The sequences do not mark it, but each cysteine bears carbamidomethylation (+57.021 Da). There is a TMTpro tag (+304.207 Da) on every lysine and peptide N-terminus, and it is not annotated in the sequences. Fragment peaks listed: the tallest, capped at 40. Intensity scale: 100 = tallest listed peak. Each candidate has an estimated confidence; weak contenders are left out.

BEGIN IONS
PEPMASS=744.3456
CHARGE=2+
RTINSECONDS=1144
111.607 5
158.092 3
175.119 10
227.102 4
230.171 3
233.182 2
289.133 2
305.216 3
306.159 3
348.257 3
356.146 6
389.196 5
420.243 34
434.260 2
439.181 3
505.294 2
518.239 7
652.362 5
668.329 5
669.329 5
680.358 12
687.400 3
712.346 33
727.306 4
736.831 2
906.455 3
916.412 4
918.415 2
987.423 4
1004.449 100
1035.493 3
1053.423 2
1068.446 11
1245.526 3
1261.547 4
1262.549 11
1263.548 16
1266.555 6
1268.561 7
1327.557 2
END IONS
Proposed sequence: DPYPEEM(ox)MR, 99%
Modifications: oxidation on M7 | Calculated mass: 1486.6757 Da | Precursor mass error: +0.6 ppm | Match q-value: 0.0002 | From protein: Tight junction protein 1 (TJP1, Q07157) | Position in protein: 1006-1014 | Precursor neutral mass: 1486.677 Da | Order not shown by the fragments: P2-Y3
Interpreted peaks: 175.119 y1, 306.159 y2, 356.146 y5²⁺, 1068.446 y8, 420.243 b1, 680.358 b3, 906.455 b5, 1035.493 b6, 158.092 y1-NH3, 289.133 y2-NH3, 389.196 y3-CH4SO, 518.239 y4-CH4SO, 1004.449 y8-CH4SO, 652.362 a3, 712.346 p-CH4SO²⁺, 305.216 whole tag

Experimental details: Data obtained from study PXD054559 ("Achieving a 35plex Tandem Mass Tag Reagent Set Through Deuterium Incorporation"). The sample material stems from Homo sapiens. Recorded for this sample: material: cells. The digesting enzyme was trypsin. Fragmentation type: HCD.